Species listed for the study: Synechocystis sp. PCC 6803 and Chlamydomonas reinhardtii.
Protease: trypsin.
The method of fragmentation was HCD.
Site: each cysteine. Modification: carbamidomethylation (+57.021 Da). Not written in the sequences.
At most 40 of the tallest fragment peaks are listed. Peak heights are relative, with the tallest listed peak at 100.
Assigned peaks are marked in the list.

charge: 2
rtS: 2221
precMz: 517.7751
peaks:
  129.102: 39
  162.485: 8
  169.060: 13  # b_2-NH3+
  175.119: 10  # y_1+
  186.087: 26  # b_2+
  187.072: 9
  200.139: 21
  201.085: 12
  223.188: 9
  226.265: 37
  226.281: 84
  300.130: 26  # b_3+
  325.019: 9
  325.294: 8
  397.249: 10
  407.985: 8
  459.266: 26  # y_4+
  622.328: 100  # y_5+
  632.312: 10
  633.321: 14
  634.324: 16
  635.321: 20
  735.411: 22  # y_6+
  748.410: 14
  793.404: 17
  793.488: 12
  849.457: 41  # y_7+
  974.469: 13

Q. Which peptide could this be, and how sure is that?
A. ANNIYANVR
Probability correct: 0.90

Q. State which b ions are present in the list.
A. b2 and b3.

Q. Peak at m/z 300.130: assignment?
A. The peak at m/z 300.130 is assigned to b_3+, which represents the first 3 residues (ANN), charge 1+.

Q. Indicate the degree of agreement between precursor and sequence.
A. The error is +5.0 ppm, given a calculated m/z of 517.7725.